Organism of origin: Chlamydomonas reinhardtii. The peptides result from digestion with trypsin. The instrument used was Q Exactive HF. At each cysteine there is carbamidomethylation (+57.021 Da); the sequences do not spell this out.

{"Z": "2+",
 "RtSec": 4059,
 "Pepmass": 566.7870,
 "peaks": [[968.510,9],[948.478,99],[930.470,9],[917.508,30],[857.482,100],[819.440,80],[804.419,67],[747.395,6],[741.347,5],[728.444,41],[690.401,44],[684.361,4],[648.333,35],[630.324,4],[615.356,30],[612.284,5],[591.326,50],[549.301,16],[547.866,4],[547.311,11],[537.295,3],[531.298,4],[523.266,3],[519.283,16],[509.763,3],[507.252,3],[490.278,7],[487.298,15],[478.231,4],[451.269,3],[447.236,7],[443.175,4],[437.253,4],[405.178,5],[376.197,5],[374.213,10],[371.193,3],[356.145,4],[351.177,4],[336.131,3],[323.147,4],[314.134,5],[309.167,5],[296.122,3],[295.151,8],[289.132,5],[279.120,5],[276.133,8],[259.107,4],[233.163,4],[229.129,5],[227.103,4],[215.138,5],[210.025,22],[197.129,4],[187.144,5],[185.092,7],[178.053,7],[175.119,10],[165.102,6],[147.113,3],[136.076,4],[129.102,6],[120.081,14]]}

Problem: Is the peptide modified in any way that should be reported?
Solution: No.

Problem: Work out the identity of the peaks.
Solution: 175.119 (y1 +R) | 490.278 (y4 +ALM) | 591.326 (y5 +T) | 690.401 (y6 +V) | 819.440 (y7 +E) | 948.478 (y8 +E) | 523.266 (y9++ +P) | 185.092 (b2 +SP) | 314.134 (b3 +E) | 443.175 (b4 +E) | 289.132 (y2-NH3) | 930.470 (y8-H2O) | 296.122 (b3-H2O) | 356.145 (PEE internal)

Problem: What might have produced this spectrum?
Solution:
  SPEEVTALMR - firm
Another precursor seems to contribute: FQELQLAAGR (2+, m/z 566.81): 276.133 (b2) | 374.213 (y4) | 405.178 (b3) | 487.298 (y5) | 615.356 (y6) | 728.444 (y7) | 857.482 (y8)